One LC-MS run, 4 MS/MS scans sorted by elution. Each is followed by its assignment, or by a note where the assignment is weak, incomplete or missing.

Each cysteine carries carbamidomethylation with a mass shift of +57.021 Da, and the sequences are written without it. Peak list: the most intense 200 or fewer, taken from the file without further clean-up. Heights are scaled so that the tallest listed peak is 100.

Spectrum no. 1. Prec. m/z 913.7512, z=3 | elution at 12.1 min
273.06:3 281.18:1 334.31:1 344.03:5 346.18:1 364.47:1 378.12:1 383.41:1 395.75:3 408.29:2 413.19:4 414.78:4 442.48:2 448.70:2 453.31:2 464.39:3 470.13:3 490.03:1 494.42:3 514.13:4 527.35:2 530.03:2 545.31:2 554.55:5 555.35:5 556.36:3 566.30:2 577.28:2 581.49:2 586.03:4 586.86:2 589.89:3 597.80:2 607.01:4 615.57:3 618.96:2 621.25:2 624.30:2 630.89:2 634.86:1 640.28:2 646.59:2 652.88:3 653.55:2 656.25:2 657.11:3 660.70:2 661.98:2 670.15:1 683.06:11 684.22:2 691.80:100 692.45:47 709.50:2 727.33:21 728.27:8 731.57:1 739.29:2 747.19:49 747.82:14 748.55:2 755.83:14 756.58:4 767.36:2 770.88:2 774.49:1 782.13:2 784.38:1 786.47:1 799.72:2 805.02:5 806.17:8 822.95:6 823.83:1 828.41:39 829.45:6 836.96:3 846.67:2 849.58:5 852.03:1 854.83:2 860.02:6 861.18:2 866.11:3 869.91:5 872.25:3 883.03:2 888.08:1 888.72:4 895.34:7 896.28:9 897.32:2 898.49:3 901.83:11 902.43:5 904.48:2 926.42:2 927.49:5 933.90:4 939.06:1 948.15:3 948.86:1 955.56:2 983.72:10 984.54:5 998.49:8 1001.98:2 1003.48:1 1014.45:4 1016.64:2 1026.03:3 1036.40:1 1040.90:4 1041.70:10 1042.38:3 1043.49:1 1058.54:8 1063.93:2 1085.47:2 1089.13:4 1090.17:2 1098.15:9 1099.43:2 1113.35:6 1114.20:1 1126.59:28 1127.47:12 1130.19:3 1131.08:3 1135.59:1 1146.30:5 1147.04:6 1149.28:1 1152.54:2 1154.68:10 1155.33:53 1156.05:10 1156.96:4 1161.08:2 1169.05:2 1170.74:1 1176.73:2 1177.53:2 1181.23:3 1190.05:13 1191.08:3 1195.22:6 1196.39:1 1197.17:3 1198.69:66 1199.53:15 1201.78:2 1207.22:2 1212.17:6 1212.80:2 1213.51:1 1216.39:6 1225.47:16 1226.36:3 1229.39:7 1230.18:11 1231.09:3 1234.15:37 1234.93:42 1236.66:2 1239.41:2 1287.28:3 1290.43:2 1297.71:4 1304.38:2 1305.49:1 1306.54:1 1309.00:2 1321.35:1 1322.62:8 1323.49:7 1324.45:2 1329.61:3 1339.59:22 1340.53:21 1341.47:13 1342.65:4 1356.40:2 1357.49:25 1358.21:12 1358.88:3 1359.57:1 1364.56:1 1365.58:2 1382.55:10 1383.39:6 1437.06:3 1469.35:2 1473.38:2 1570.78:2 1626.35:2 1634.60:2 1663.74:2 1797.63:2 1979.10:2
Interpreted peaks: 727.33: y7; 828.41: y8 +T; 927.49: y9 +V; 1042.38: y10 +D; 1382.55: y13 +PDQ; 691.80: y13++; 755.83: y14++ +Q; 983.72: y18++; 1040.90: y19++ +D; 1098.15: y20++ +N; 1126.59: y21++ +G; 1155.33: y22++ +G; 1198.69: y23++ +S; 1234.15: y24++ +A; 273.06: b3 +SGQ; 344.03: b4 +A; 1229.39: b13; 1357.49: b14 +Q; 683.06: y13-H2O++; 413.19: b5-H2O; 470.13: b6-H2O; 1113.35: b12-NH3; 1339.59: b14-H2O; 747.19: y14-H2O++ or y14-NH3++; 1225.47: y24-NH3++ or y24-H2O++; 728.27: y7 iso1; 829.45: y8 iso1; 1043.49: y10 iso1; 1114.20: b12-NH3 iso1; 1340.53: b14-H2O iso1; 1383.39: y13 iso1
Possible peptides: {"SGQASGGNDNNQVQPDQDVTPTSGTHK": "99%"}
Monoisotopic mass: 2738.2128 Da
Explained intensity: 48%
Backbone bonds with an ion: 13 of 26
Protein: Cell wall hydrolase/muramidase (acm2, F9URD9)
Peptide ends: one end was not made by the enzyme

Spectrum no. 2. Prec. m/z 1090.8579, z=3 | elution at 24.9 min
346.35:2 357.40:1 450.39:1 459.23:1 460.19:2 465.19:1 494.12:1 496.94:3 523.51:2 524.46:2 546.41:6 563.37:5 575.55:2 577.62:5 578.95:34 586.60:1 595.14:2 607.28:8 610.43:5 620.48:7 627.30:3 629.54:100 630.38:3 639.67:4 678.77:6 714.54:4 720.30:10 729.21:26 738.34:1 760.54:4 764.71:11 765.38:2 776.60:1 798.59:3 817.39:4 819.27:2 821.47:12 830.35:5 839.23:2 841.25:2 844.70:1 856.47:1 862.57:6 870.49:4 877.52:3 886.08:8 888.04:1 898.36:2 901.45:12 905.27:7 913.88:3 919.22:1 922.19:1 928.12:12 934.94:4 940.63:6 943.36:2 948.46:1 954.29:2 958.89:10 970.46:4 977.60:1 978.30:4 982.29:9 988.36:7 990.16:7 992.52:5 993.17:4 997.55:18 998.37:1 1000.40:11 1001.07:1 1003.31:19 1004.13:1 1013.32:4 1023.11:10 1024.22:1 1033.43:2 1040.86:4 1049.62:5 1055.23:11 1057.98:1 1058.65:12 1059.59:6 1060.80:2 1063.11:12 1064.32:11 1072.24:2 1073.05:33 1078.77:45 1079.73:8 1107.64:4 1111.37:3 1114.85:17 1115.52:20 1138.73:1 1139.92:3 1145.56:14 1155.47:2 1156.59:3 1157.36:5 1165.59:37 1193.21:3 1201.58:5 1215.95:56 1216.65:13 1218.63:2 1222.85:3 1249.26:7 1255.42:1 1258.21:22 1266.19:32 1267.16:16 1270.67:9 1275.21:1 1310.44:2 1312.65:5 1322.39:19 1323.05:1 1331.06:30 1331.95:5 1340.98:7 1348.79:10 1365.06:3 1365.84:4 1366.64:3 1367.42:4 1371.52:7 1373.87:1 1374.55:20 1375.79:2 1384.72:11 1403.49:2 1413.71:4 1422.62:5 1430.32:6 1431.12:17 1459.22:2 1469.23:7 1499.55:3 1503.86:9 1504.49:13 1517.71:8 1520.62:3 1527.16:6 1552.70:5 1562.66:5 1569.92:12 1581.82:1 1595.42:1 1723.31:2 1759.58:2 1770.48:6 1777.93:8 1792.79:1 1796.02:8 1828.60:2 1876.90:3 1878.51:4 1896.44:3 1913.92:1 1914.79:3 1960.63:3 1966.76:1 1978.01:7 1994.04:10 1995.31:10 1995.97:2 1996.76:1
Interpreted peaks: 901.45: y8; 1156.59: y11 +PAS; 578.95: y11++; 764.71: y15++; 886.08: y17++ +NQ; 1000.40: y19++ +NN(deam); 1115.52: y21++ +ND; 1165.59: y22++ +T; 1215.95: y23++ +T; 1266.19: y24++ +T; 1331.06: y25++ +Q; 1374.55: y26++ +S; 1431.12: y27++ +I; 1504.49: y28++ +M(ox); 1003.31: y28+++; 610.43: b5; 940.63: b8 +QTT; 1270.67: b11 +TND; 1384.72: b12 +N; 1499.55: b13 +N(deam); 970.46: y9-H2O; 720.30: b6-H2O; 821.47: b7-H2O; 1517.71: b28-H2O++; 629.54: y18+++ or y12++
Possible peptides: {"YVM(ox)ISQTTTNDNN(deam)NQATVTPASGSYKFTAK picked at isotope +1": "50%", "YVM(ox)ISQTTTNDN(deam)NNQATVTPASGSYKFTAK picked at isotope +1": "15%", "YVM(ox)ISQTTTNDNNN(deam)QATVTPASGSYKFTAK picked at isotope +1": "15%", "YVM(ox)ISQTTTNDNNNQ(deam)ATVTPASGSYKFTAK picked at isotope +1": "5%", "another sequence or form": "15%"}
Protein: Cell wall hydrolase/muramidase (acm2, F9URD9)

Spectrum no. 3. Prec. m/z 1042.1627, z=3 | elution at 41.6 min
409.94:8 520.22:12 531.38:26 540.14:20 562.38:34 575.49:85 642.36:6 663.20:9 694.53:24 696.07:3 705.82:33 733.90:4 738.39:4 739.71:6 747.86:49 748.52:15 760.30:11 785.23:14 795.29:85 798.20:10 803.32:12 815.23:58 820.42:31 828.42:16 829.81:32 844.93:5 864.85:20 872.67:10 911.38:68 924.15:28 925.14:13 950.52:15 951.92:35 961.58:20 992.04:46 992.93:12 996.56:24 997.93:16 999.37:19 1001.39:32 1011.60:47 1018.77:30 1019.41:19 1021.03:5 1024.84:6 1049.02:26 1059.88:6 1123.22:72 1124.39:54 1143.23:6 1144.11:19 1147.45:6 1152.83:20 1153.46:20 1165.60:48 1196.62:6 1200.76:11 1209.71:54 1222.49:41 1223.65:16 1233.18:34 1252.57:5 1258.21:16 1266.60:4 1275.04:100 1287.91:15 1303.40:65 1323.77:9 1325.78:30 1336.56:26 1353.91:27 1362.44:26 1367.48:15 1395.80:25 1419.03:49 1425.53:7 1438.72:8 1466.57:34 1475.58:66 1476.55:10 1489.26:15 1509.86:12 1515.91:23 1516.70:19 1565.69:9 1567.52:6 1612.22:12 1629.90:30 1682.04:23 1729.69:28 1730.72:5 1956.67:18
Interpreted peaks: 575.49: y4; 738.39: y5 +Y; 795.29: y6 +G; 924.15: y7 +E; 1123.22: y9 +QA; 562.38: y9++; 1222.49: y10 +V; 1323.77: y11 +T; 748.52: y13++ +N(deam)G; 829.81: y14++ +Y; 911.38: y15++ +Y; 1011.60: y17++ +TV; 1152.83: y20++ +PGE; 1209.71: y21++ +N; 820.42: b8; 1303.40: b13; 1466.57: b14 +Y; 733.90: b14++; 815.23: b15++ +Y; 872.67: b16++ +N(deam); 951.92: b18++ +GT; 1001.39: b19++ +V; 1165.60: b22++ +QAE; 1325.78: b25++ +GYT; 1419.03: b26++ +W; 1475.58: b27++ +L; 1144.11: y20-H2O++; 803.32: b8-NH3; 1266.60: b24-H2O++; 925.14: y7 iso1; 1124.39: y9 iso1; 1223.65: y10 iso1
Possible peptides: {"ASVVGEYNPGETVYYN(deam)GTVQAEGYTWLR": "85%", "another sequence or form": "15%"}
Monoisotopic mass: 3123.4462 Da
Explained intensity: 52%
Backbone bonds with an ion: 17 of 27
Protein: Cell wall hydrolase/muramidase (acm2, F9URD9)

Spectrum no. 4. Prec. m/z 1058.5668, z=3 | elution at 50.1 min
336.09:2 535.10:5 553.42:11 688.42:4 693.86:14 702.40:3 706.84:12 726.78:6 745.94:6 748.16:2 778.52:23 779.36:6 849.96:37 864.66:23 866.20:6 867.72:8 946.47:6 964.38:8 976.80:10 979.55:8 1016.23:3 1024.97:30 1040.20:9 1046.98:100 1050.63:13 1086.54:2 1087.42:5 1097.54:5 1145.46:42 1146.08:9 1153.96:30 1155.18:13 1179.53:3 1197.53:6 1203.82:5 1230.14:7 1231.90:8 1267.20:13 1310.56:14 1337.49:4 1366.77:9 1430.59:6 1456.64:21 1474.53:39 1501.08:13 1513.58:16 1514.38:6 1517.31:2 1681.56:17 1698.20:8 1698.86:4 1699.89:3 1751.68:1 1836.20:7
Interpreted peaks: 553.42: y4; 979.55: y8; 1179.53: y10 +SL; 1501.08: y13 +YAS; 1698.86: y15 +PT; 849.96: y15++; 1267.20: y23++; 1231.90: b11; 702.40: b13++ +AT; 1836.20: b17; 1097.54: b21++; 1153.96: b22++ +I; 1197.53: b23++ +S; 1310.56: b25++ +II; 1513.58: b28++ +EYN; 1050.63: b10-H2O; 1145.46: b22-H2O++; 1456.64: b27++ or b14-H2O; 1699.89: y15 iso1
Possible peptides: {"RVASLLQQDGYATAPTYASSLISIIEYNK picked at isotope +1": "99%"}
Monoisotopic mass: 3171.6452 Da
Explained intensity: 38%
Backbone bonds with an ion: 12 of 28
Protein: Cell wall hydrolase/muramidase (acm2, F9URD9)

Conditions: The sample was taken from Lactiplantibacillus plantarum WCFS1. Lactobacillus plantarum WCFS1 wild type and its lgt (prolipoprotein diacylglyceryl transferase) deletion mutant were compared by proteomics of culture supernatant proteins. The aim was to see how loss of lipoprotein acylation changes the secreted proteins, including release of lipoproteins. Experimental condition: strain: WCFS1; material: culture supernatant proteins; medium: chemically defined medium; extract: TCA precipitation, SDS-PAGE gel slices; genotype: wild type; fraction: gel slice 2. The proteins were cleaved with trypsin. The measurements used LTQ Orbitrap as the mass spectrometer and CID for fragmentation. Fragments were measured at unit resolution, so match them within 0.5 m/z.